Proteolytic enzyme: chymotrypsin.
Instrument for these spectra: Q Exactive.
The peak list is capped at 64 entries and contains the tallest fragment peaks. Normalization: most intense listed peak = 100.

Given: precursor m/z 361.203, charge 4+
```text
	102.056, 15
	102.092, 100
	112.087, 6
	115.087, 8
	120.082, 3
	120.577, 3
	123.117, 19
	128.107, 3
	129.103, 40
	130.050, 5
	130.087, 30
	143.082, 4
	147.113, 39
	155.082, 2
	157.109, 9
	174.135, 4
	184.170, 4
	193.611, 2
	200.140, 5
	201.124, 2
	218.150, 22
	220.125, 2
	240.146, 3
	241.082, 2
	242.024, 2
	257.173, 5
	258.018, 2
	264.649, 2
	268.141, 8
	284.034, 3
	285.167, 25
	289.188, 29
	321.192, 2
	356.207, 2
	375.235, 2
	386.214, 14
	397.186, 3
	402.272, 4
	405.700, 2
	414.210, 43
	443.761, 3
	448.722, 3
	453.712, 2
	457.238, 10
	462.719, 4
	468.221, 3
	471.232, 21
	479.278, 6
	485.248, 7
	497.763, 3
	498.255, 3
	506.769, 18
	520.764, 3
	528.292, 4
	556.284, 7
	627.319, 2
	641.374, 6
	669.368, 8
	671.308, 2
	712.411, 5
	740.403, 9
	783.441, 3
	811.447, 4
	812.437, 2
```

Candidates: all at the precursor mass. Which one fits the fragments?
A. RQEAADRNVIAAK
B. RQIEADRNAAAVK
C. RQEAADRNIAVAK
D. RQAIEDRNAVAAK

Answer: A
Matched ions (b and y): 13 for A, 2 for B, 10 for C and 5 for D.

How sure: 99%
Peak identities: 147.113 = y1, 218.150 = y2, 289.188 = y3, 402.272 = y4, 443.761 = y8(2+), 479.278 = y9(2+), 285.167 = b2, 414.210 = b3, 485.248 = b4, 556.284 = b5, 671.308 = b6, 471.232 = b8(2+), 520.764 = b9(2+), 129.103 = y1-18, 130.087 = y1-17, 200.140 = y2-18, 201.124 = y2-17, 268.141 = b2-17, 397.186 = b3-17, 468.221 = b4-17, 405.700 = b7-17(2+), 462.719 = b8-17(2+), 257.173 = a2, 386.214 = a3, 528.292 = a5, 115.087 = internal-AA-28, 143.082 = internal-AA, 102.056 = immonium E, 112.087 = immonium R-17